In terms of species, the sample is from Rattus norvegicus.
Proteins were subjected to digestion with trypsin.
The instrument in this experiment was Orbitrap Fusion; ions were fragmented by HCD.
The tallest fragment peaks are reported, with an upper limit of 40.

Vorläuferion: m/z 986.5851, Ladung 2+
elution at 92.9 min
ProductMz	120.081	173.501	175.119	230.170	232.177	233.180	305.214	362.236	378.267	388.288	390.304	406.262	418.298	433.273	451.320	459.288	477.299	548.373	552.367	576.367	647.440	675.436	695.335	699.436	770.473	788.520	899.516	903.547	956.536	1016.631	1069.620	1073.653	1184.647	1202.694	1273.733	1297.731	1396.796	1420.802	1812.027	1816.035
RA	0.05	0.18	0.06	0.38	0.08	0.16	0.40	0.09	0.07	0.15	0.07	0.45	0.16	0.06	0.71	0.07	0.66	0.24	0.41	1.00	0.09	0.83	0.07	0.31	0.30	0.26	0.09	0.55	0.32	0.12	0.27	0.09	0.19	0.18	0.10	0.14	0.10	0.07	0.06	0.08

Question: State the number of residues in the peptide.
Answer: Number of residues: 13.

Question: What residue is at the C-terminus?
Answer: Lysine, symbol K.

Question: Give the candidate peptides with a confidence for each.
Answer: [TMTpro]-TAVVIDLGEAFTK[TMTpro] [99%]

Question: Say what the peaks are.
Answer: 576.367 is b(3), 675.436 is b(4), 451.320 is y(1), 477.299 is b(2), 903.547 is b(6), 406.262 is b(1), 552.367 is y(2), 305.214 is intact tag, 956.536 is y(6), 699.436 is y(3), 770.473 is y(4), 1069.620 is y(7), 788.520 is b(5), 548.373 is a(3), 1184.647 is y(8), 1202.694 is b(9), 1297.731 is y(9), 1016.631 is b(7), 1273.733 is b(10), 1396.796 is y(10), 899.516 is y(5), 1073.653 is b(8), 647.440 is a(4), 1420.802 is b(11), 378.267 is a(1), 459.288 is b(2)-H2O, 120.081 is imm(F)

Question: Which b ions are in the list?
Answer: b1, b2, b3, b4, b5, b6, b7, b8, b9, b10 and b11.

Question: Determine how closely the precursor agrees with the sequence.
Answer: The m/z calculates to 986.5842, so the error is +0.9 ppm.

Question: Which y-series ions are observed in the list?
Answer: y1, y2, y3, y4, y5, y6, y7, y8, y9 and y10.

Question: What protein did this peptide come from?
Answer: Actin related protein 10 (Actr10, A0A8I6A8R4), residues 14 to 26.